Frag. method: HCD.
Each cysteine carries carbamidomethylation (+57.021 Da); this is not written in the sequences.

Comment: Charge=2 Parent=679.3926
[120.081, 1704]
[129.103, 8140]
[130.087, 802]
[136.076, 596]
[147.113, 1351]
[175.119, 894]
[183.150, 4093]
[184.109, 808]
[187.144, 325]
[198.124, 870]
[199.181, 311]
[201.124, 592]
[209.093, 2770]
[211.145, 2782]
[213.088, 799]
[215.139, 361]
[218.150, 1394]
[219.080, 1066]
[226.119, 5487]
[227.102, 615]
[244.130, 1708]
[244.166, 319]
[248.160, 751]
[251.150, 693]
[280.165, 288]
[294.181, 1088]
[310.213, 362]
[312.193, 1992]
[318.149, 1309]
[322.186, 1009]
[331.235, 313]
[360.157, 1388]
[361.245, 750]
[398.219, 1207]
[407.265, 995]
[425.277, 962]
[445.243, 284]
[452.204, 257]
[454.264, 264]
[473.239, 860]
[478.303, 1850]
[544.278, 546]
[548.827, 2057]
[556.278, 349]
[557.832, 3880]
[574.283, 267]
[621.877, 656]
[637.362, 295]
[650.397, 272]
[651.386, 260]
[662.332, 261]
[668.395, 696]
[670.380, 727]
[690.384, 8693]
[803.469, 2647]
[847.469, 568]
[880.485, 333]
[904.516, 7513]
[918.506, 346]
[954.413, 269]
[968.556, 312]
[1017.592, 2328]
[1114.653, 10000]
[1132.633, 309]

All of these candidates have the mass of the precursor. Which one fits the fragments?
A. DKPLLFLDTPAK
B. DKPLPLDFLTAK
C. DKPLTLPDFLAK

Answer: C
Totals of matched b and y ions: 9 for A, 9 for B and 15 for C.

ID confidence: 99%
Peak identities:
147.113  y1
218.150  y2
331.235  y3
478.303  y4
690.384  y6
803.469  y7
904.516  y8
1017.592  y9
1114.653  y10
557.832  y10++
621.877  y11++
244.130  b2
454.264  b4
668.395  b6
880.485  b8
129.103  y1-H2O
130.087  y1-NH3
201.124  y2-NH3
548.827  y10-H2O++
226.119  b2-H2O
227.102  b2-NH3
670.380  prec-H2O++
183.150  PL-CO internal
187.144  LT-CO internal
211.145  PL internal
213.088  PD internal
215.139  LT internal
294.181  PLT-H2O internal
312.193  PLT internal
360.157  PDF internal
425.277  PLTL internal
473.239  LPDF internal
544.278  PDFLA internal
120.081  Imm-F